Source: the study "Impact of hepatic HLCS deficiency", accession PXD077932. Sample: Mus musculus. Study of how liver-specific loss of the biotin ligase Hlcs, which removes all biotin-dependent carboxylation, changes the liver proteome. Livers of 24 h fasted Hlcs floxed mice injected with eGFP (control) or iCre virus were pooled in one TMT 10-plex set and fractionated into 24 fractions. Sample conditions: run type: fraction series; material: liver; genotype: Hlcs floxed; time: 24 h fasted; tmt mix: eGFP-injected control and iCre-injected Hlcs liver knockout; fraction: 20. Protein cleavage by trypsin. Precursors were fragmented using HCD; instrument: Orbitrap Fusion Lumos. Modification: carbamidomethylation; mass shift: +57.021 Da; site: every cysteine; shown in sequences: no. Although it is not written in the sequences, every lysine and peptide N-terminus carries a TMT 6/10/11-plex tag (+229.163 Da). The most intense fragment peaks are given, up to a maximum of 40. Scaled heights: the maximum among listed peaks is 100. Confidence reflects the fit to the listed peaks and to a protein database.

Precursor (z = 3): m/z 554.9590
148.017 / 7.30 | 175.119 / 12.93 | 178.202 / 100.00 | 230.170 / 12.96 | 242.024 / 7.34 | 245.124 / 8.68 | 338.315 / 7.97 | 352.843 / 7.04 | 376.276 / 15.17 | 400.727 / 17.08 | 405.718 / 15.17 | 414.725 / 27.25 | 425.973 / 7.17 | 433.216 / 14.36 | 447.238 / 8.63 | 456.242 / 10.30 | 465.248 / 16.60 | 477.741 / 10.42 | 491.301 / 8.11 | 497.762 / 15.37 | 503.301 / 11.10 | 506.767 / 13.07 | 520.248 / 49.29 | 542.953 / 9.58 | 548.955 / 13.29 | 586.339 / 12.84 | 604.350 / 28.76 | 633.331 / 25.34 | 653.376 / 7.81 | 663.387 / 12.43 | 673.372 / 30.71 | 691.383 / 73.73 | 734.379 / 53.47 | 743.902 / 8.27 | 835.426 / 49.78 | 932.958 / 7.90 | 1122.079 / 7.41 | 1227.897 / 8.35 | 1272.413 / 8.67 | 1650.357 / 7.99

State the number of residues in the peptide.
A total of 15 residues.

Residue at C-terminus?
R = arginine.

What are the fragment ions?
y1+ (175.119) | y5+ (433.216) | y6+ (520.248) | y7+ (633.331) | y8+ (734.379) | y9+ (835.426) | b3+ (503.301) | b4+ (604.350) | b5+ (691.383) | b6++ (414.725) | b7++ (465.248) | y2-NH3+ (245.124) | y10-H2O++ (477.741) | b4-H2O+ (586.339) | b5-H2O+ (673.372) | b6-H2O++ (405.718) | b7-H2O++ (456.242) | b8-H2O++ (506.767) | a5+ (663.387) | p-H2O+++ (548.955) | whole tag (230.170)

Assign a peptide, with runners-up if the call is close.
SVSTSHTTISGGGSR
ID confidence: secure

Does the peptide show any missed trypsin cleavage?
None were missed.

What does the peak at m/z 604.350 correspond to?
That's b4+ at m/z 604.350, in other words the first 4 residues (SVST), charge 1+.

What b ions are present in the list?
b3, b4, b5, b6 and b7.

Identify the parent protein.
Keratin, type II cytoskeletal 1 (KRT1, P04264, Homo sapiens), residues 504 to 518.